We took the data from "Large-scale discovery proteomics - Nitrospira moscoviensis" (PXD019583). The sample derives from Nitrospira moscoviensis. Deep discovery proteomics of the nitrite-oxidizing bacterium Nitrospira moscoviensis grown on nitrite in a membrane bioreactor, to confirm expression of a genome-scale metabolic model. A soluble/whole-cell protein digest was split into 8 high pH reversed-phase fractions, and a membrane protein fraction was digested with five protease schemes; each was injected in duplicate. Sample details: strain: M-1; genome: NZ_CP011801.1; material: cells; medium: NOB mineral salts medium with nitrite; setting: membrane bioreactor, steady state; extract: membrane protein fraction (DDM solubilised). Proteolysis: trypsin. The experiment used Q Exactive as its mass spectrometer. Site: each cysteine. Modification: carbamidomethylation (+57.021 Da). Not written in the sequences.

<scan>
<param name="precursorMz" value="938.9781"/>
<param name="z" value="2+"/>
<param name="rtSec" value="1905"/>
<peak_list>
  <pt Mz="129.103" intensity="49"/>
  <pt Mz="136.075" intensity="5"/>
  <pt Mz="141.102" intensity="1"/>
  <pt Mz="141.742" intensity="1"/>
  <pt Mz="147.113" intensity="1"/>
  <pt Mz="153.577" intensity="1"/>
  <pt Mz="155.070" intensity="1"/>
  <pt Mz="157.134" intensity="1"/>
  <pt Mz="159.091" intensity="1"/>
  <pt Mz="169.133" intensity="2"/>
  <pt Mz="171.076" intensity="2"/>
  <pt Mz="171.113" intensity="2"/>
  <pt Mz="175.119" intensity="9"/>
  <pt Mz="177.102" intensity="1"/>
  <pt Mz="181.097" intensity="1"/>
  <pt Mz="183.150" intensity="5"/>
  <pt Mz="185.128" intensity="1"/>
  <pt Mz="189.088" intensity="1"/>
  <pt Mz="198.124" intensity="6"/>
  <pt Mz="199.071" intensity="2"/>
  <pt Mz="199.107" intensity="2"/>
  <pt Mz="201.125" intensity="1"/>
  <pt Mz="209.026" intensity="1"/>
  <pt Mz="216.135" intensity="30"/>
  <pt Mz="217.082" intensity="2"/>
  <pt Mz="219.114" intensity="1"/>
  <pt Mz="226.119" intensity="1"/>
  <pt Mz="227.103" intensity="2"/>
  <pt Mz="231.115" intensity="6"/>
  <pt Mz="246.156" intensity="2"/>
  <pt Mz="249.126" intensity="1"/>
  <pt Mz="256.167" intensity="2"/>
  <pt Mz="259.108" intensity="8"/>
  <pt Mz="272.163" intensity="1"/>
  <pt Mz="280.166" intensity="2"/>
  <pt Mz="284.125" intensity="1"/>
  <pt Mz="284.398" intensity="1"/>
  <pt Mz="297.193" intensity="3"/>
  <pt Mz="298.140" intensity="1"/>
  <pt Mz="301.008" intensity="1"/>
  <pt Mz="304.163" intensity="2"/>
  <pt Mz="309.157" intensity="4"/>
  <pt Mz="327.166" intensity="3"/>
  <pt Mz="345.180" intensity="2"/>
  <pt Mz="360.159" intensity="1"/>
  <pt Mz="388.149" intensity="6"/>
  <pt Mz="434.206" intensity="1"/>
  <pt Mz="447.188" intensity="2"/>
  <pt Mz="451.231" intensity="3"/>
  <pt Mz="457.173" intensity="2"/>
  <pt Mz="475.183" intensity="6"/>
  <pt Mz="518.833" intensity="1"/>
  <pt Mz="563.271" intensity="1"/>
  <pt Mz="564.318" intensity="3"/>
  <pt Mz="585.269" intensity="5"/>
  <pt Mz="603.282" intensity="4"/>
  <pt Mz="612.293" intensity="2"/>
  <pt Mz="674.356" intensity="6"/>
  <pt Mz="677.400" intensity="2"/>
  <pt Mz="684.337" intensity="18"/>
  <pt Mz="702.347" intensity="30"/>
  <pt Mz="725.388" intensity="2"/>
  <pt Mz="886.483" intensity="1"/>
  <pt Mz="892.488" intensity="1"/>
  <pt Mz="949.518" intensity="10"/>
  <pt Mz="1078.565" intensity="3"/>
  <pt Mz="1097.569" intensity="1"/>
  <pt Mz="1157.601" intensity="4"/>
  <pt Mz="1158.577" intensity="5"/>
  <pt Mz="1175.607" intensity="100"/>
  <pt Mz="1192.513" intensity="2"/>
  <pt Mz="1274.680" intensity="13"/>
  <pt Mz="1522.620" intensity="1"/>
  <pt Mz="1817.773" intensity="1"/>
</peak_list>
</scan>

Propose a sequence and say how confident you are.
(pyro)-QFESKVPEGSQILFER
Match confidence: 0.99

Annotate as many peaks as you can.
| m/z | ion |
|---|---|
| 175.119 | y1 |
| 189.088 | int. ES-CO |
| 198.124 | int. SK-H2O |
| 199.071 | int. ES-H2O |
| 199.107 | int. PE-CO |
| 216.135 | int. SK |
| 217.082 | int. ES |
| 227.103 | int. PE |
| 231.115 | a2 |
| 259.108 | b2 |
| 284.125 | int. PEG |
| 304.163 | y2 |
| 327.166 | int. ESK-H2O |
| 345.180 | int. ESK |
| 360.159 | a3 |
| 388.149 | b3 |
| 434.206 | y3-NH3 |
| 447.188 | a4 |
| 451.231 | y3 |
| 457.173 | b4-H2O |
| 475.183 | b4 |
| 564.318 | y4 |
| 585.269 | b5-H2O |
| 603.282 | b5 |
| 674.356 | a6 |
| 677.400 | y5 |
| 684.337 | b6-H2O |
| 702.347 | b6 |
| 892.488 | y7 |
| 949.518 | y8 |
| 1078.565 | y9 |
| 1157.601 | y10-H2O |
| 1158.577 | y10-NH3 |
| 1175.607 | y10 |
| 1274.680 | y11 |

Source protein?
Protein translocase subunit SecD (secD, A0A0K2GGE0), residues 235 to 250.

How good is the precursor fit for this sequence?
theoretical_mz=938.9756; error=+2.6 ppm.

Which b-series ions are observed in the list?
b2, b3, b4, b5 and b6.